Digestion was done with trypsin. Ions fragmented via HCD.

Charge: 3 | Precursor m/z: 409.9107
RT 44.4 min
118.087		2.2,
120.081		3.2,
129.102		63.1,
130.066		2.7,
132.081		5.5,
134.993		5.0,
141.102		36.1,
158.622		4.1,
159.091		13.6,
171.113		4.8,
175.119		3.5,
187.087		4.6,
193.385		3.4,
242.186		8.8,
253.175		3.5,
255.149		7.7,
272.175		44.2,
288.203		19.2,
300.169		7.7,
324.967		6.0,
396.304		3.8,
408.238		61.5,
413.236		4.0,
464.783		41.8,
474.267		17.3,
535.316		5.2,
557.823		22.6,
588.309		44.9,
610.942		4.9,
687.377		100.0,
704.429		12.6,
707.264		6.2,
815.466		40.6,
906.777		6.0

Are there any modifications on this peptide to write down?
Modifications to report: none.

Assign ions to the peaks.
687.377 → y6
408.238 → y7^2
588.309 → y5
272.175 → a2
464.783 → y8^2
815.466 → y7
557.823 → y9^2
288.203 → y2
474.267 → y4
159.091 → imm W
242.186 → internal LK
300.169 → b2
175.119 → y1

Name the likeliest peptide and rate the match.
LWLKVNGELR
Assignment confidence: very strong

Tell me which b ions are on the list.
b2.

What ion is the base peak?
m/z 687.377, ion y6, the last 6 residues (VNGELR), charge 1+.